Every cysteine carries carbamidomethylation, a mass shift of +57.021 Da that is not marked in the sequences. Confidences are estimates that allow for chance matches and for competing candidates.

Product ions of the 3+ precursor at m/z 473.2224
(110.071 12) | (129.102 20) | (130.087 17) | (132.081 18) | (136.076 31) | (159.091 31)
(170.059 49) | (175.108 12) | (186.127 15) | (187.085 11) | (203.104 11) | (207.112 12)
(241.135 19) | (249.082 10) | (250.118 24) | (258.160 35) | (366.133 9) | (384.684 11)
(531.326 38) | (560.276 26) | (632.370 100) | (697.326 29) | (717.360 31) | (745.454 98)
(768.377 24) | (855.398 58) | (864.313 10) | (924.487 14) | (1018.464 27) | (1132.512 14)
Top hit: WVNYSAHYSYK, 0.99
Mods: none; Molecular formula: C68H88N16O18; Precursor error: -0.6 ppm; Explained intensity: 41%; Bonds covered: 6 of 10; Protein's organism: Rattus norvegicus; Stretches of unproven order: W1-V2, Y8-K11
Interpreted peaks: y7 855.398; a2 258.160; immonium W 159.091; immonium Y 136.076; y5 697.326; y8 1018.464; y4 560.276; y6 768.377; y1-H2O 129.102; y1-NH3 130.087; y9 1132.512; immonium H 110.071; y6(2+) 384.684

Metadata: The sample analysed here came from Rattus norvegicus. Cleaved with trypsin. The instrument in this experiment was Orbitrap Exploris 480; ions were fragmented by HCD.